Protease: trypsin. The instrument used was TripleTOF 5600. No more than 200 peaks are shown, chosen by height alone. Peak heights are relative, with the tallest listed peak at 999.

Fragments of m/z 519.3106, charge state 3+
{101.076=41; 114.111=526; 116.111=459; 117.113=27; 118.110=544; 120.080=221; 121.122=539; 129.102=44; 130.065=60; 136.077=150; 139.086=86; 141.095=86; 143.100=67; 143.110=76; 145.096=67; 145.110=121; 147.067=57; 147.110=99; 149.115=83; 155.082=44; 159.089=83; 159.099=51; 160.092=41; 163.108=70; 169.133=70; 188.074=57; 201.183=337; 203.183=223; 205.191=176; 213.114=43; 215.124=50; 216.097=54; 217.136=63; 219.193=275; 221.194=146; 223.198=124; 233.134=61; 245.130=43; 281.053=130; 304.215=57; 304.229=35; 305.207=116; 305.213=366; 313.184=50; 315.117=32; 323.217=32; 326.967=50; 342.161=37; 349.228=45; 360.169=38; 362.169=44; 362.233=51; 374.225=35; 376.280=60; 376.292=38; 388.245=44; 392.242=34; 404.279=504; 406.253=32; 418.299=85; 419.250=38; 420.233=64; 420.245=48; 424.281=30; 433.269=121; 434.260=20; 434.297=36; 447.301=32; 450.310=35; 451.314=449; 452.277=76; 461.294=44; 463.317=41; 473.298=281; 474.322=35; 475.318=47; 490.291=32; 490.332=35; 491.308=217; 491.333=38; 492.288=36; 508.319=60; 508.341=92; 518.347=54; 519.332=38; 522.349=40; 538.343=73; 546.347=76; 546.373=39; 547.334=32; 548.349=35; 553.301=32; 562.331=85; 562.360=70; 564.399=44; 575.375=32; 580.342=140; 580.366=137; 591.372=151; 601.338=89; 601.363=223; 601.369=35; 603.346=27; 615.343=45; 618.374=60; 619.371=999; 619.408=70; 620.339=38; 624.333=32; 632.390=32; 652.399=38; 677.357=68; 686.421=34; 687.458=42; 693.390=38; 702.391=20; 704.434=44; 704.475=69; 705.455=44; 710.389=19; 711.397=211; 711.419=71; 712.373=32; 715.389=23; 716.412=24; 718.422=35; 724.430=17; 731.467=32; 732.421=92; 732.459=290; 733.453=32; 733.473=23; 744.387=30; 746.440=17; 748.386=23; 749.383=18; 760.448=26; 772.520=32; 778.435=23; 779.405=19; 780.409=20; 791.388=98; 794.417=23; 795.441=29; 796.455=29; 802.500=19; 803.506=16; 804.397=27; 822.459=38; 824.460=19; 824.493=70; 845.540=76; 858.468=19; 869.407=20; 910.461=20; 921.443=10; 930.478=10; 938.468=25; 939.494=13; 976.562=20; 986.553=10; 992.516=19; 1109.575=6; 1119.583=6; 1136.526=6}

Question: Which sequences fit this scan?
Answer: [iTRAQ8plex]-VSQIIMEK[iTRAQ8plex] - 99%

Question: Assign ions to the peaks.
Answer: 451.314 = y1 | 580.366 = y2 | 711.397 = y3 | 824.493 = y4 | 404.279 = b1 | 491.308 = b2 | 619.371 = b3 | 732.459 = b4 | 845.540 = b5 | 976.562 = b6 | 434.297 = y1-NH3 | 562.360 = y2-H2O | 693.390 = y3-H2O | 473.298 = b2-H2O | 601.363 = b3-H2O | 376.292 = a1 | 463.317 = a2 | 591.372 = a3 | 305.213 = intact tag | 114.111 = tag reporter | 116.111 = tag reporter | 117.113 = tag reporter | 118.110 = tag reporter | 121.122 = tag reporter

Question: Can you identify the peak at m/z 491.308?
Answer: The peak at m/z 491.308 belongs to b2, i.e. the first 2 residues (VS), charge 1+.

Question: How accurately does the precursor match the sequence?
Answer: Since the calculated m/z is 519.3161, the error works out to -10.6 ppm.

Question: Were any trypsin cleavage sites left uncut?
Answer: No missed sites.